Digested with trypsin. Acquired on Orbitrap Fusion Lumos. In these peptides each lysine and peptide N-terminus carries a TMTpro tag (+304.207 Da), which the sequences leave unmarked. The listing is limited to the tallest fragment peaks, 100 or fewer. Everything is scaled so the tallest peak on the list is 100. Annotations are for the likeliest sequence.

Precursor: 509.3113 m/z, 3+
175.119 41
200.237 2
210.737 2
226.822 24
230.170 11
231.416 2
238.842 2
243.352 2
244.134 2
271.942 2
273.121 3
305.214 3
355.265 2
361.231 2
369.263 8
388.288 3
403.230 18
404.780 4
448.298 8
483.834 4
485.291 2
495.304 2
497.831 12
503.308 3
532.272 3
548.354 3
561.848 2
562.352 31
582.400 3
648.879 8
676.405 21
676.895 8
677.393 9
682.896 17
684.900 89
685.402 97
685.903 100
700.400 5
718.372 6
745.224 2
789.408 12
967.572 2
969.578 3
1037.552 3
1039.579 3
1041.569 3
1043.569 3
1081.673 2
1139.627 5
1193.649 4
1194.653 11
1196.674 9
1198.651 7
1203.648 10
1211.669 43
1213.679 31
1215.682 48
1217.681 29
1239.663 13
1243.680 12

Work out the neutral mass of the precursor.
It is 1524.912 Da, since (m/z − 1.00728) × 3 gives that value.

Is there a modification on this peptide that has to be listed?
No.

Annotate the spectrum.
y1 +R	175.12
y3 +ID	403.23
y4 +E	532.27
y6 +SV	718.37
y7 +A	789.41
b1++ +K	369.26
b2++ +A	404.78
b3++ +S	448.30
b4++ +V	497.83
b5++ +E	562.35
b7++ +ID	676.41
y2-NH3	273.12
parent-H2O+++	503.31
intact tag	305.21

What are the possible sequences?
KASVEIDR
Match confidence: 99%

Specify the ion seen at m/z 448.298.
That's b3++ at m/z 448.298, in other words the first 3 residues (KAS), charge 2+.

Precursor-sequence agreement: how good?
theoretical_mz=509.3113; error=0.0 ppm.

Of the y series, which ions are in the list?
y1, y3, y4, y6 and y7.